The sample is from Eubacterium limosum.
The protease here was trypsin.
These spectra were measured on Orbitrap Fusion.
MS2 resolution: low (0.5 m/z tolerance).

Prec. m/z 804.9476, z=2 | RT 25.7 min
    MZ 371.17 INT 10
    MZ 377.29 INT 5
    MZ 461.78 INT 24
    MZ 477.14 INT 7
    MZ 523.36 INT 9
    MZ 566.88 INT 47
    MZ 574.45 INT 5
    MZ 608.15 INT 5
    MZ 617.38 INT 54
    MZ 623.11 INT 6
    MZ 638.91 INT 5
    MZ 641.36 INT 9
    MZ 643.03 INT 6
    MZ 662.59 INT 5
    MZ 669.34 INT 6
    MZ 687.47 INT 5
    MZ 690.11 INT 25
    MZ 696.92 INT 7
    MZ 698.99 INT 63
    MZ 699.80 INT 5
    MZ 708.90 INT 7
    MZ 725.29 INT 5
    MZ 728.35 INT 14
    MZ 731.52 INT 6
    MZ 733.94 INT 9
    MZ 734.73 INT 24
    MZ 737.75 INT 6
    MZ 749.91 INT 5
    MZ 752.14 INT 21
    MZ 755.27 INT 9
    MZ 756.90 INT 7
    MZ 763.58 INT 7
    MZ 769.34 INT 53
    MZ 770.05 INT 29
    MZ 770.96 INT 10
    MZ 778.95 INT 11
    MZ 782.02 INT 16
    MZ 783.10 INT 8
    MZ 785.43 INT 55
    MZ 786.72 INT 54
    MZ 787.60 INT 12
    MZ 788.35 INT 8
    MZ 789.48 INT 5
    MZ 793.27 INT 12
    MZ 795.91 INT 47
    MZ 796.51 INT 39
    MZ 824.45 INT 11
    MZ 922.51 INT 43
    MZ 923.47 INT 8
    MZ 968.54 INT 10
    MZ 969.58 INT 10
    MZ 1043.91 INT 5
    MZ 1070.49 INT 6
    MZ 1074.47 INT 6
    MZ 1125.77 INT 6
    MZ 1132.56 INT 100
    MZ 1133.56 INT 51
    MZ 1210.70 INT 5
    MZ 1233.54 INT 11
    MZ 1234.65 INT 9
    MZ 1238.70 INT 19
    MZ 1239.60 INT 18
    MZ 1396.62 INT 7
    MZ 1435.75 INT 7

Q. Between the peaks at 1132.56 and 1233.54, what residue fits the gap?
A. The match is threonine (T): gap 100.98, residue mass 101.05.

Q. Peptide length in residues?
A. Residue count: 15.

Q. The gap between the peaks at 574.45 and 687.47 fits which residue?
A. Observed difference: 113.02. Matching residue: leucine or isoleucine (L/I). Residue mass: 113.08.

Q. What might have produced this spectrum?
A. VIYTPIHGSGNVPVR - 0.99

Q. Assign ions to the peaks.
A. 371.17 -> y3, 461.78 -> y9++, 477.14 -> b4, 566.88 -> y11++, 574.45 -> b5, 617.38 -> y12++, 641.36 -> y6, 669.34 -> b6-H2O, 687.47 -> b6, 698.99 -> y13++, 728.35 -> y7, 755.27 -> y14++, 785.43 -> y8, 795.91 -> p-H2O++, 824.45 -> b7, 922.51 -> y9, 923.47 -> y9 isotope, 968.54 -> b9, 1132.56 -> y11, 1133.56 -> y11 isotope, 1210.70 -> a12, 1233.54 -> y12, 1234.65 -> y12 isotope, 1238.70 -> b12, 1239.60 -> b12 isotope, 1396.62 -> y13

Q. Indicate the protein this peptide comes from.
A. Phosphoglucomutase (B2M23_05965, A0AAC9W2L6), residues 228 to 242; the same sequence is also encoded elsewhere (other genes: 1).

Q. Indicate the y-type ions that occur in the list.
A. y3, y6, y7, y8, y9, y11, y12, y13 and y14.

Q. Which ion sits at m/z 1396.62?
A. m/z 1396.62 represents y13, namely the last 13 residues (YTPIHGSGNVPVR), charge 1+.

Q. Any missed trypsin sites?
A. Zero missed sites.